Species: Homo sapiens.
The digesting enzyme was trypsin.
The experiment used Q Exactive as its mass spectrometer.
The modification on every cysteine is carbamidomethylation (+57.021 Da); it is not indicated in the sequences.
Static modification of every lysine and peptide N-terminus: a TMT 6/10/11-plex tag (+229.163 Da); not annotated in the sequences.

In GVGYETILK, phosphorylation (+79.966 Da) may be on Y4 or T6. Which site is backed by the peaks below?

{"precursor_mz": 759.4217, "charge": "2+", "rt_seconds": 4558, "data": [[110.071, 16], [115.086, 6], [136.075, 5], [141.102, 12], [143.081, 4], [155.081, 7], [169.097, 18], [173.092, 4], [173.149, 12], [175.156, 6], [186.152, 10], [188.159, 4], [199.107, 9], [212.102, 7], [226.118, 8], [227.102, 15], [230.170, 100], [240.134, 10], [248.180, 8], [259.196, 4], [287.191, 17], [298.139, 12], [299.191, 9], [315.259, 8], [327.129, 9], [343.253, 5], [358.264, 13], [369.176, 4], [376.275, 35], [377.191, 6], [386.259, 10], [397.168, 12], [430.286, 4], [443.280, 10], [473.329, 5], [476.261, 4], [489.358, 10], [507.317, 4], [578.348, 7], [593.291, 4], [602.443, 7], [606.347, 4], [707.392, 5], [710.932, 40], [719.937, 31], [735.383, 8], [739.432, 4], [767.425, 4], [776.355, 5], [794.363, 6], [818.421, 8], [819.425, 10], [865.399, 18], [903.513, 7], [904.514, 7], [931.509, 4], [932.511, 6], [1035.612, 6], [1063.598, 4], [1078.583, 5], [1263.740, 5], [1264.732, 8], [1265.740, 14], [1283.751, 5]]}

The site that agrees with b4 at 606.347 and b5 at 735.383 is T6 and not Y4. The site is T6, that is, GVGYET(+79.97)ILK.

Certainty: firm, 99%
Peak labels: 136.075 [imm(Y)] | 230.170 [intact tag] | 259.196 [a1] | 287.191 [b1] | 358.264 [a2] | 376.275 [y1] | 386.259 [b2] | 443.280 [b3] | 489.358 [y2] | 578.348 [a4] | 602.443 [y3] | 606.347 [b4] | 707.392 [a5] | 735.383 [b5] | 818.421 [b6-H3PO4] | 931.509 [b7-H3PO4]